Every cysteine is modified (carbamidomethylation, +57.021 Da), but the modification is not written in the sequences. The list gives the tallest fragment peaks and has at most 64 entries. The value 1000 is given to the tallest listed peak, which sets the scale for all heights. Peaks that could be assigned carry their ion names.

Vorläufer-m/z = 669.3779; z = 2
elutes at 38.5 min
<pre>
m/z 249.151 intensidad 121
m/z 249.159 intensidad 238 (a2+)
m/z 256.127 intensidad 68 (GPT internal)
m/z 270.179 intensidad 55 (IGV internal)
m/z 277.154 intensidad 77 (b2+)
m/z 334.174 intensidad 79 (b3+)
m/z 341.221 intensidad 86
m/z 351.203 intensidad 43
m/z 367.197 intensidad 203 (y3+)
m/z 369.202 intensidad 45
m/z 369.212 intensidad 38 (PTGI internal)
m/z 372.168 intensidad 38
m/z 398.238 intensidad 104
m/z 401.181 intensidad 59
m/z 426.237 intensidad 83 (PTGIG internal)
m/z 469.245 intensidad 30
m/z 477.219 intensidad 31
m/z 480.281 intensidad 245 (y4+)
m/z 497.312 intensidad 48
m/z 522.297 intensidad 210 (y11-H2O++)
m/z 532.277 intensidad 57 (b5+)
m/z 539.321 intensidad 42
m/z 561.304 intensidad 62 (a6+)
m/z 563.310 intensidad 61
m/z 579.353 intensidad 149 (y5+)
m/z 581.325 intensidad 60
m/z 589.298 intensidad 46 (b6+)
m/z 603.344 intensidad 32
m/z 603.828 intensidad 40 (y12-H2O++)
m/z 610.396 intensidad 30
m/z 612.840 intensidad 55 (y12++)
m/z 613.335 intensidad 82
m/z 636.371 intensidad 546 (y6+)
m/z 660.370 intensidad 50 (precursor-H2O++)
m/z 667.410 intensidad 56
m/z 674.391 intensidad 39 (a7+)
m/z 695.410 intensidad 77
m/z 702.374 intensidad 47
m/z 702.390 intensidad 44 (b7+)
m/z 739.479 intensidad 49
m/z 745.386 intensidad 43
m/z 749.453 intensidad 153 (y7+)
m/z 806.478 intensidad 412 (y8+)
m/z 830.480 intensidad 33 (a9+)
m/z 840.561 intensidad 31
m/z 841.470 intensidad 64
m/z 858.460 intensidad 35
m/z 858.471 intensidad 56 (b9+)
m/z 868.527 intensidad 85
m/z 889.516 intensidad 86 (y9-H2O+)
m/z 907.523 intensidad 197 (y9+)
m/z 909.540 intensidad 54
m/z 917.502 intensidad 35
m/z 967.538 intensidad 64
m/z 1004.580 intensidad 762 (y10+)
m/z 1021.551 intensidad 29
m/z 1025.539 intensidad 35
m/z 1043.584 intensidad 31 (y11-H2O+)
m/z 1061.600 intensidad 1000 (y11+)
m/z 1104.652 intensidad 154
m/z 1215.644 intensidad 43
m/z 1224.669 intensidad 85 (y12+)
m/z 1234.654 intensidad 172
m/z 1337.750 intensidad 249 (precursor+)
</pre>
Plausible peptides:
- LYGPTGIGVLYGK | very high
Mods: none
Monoisotopic mass: 1336.7391 Da
Precursor mass error: +1.6 ppm
Matched intensity: 73%
Species: Caulobacter vibrioides
Neutral mass: 1336.741 Da

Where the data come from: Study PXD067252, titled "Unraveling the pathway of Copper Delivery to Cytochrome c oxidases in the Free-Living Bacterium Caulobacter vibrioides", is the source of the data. The origin of the sample is Caulobacter vibrioides NA1000. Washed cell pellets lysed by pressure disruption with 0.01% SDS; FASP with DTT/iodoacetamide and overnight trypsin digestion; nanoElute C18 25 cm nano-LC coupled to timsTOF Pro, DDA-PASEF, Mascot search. Sample details: strain: NA1000; material: whole cells. Protease used: trypsin. Tandem mass spectra were obtained on timsTOF Pro.